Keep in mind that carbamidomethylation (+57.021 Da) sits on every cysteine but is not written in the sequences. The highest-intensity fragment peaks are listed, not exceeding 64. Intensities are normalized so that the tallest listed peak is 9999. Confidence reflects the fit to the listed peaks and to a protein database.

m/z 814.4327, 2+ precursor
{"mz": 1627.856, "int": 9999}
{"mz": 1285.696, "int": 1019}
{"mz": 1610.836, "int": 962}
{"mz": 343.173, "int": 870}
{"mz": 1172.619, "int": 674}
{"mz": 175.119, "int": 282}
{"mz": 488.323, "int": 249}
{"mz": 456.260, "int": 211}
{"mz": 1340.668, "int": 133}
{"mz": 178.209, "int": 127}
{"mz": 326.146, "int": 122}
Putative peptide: RADIPVNMNESLLR (0.90)
Modified residues: none
Precursor error: -0.2 ppm
Share of listed intensity explained: 93%
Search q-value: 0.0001
Measured neutral mass: 1626.851 Da
Order not shown by the fragments: R1-D3, P5-E10, S11-L12
Ions assigned: 175.119 (y1) | 326.146 (b3-NH3) | 343.173 (b3) | 456.260 (b4) | 488.323 (y4) | 1172.619 (y10) | 1285.696 (y11) | 1340.668 (b12) | 1627.856 (prec)

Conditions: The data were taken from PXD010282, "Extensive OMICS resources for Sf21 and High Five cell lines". Species in the dataset: Spodoptera frugiperda and Trichoplusia ni. The sample: strain: High Five; material: cells; extract: tryptic peptides, high pH reversed-phase prefractionated; method: MaxQuant Andromeda peak list, HCD FTMS. Proteolysis was carried out with trypsin. The software merged each recognised isotope cluster into one peak at charge 1.